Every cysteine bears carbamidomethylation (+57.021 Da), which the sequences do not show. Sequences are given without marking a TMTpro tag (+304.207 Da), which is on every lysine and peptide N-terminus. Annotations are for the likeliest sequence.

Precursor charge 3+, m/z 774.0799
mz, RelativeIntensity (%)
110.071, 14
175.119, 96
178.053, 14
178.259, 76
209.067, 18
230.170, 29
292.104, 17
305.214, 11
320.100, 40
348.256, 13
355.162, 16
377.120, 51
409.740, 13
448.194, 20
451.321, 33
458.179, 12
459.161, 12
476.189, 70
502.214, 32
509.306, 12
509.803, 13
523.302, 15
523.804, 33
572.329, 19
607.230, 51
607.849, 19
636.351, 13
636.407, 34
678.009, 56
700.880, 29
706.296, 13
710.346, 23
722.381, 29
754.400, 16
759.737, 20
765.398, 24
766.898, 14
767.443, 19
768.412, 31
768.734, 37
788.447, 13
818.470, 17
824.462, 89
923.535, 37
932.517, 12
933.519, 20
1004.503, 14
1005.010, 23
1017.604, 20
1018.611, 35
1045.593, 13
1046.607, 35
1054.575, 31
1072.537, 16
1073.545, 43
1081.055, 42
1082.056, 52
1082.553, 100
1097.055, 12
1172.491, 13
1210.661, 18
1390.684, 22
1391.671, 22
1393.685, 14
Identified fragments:
175.119,y(1)
788.447,y(6)
766.898,b(7)^2
1073.545,b(12)^2
768.412,precursor-NH3^3
305.214,cleaved tag
Hits:
  KNMYEEEINETRR	possible

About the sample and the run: organism=Mus musculus. Cleavage enzyme: trypsin. MS2 spectra: HCD, acquired on Orbitrap Fusion Lumos.